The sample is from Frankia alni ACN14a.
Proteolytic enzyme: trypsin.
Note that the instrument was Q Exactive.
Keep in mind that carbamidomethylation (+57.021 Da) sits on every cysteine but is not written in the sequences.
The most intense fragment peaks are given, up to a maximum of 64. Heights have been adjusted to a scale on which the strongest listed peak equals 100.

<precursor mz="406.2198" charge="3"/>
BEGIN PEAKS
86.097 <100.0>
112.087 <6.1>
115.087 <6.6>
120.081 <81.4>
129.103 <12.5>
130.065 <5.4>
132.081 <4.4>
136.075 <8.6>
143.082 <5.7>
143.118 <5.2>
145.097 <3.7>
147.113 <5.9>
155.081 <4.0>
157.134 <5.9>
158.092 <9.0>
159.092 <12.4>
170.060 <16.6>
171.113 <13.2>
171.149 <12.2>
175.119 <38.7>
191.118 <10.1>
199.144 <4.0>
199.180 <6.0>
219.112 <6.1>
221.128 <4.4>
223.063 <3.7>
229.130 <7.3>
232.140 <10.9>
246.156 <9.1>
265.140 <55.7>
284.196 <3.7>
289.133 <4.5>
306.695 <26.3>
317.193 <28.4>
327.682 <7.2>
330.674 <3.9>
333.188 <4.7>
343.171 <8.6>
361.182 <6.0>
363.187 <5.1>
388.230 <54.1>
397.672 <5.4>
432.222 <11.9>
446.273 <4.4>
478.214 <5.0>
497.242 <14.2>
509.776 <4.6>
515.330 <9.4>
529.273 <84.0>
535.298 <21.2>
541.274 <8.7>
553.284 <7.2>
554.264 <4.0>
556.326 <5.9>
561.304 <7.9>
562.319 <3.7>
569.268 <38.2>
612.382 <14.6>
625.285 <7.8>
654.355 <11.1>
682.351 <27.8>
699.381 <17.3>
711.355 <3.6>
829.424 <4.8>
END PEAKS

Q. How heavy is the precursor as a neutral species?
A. Computed: 1215.638 Da. Method: (m/z − 1.00728) × 3.

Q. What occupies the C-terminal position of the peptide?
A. Arginine [R].

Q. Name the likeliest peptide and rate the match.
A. GERPELFAAAR
Match probability: 99%

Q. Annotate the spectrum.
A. 175.119 [y1] | 246.156 [y2] | 317.193 [y3] | 388.230 [y4] | 535.298 [y5] | 343.171 [b3] | 569.268 [b5] | 682.351 [b6] | 829.424 [b7] | 158.092 [y1-NH3] | 229.130 [y2-NH3] | 541.274 [a5] | 654.355 [a6] | 115.087 [internal AA-CO] | 143.082 [internal AA] | 191.118 [internal FA-CO] | 219.112 [internal FA] | 86.097 [imm. L/I] | 112.087 [imm. R-NH3] | 120.081 [imm. F]

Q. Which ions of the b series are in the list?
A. b3, b5, b6 and b7.

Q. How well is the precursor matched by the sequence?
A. Since the calculated m/z is 406.2193, the error works out to +1.3 ppm.

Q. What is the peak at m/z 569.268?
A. The peak at m/z 569.268 is the ion b5, which here means the first 5 residues (GERPE), charge 1+.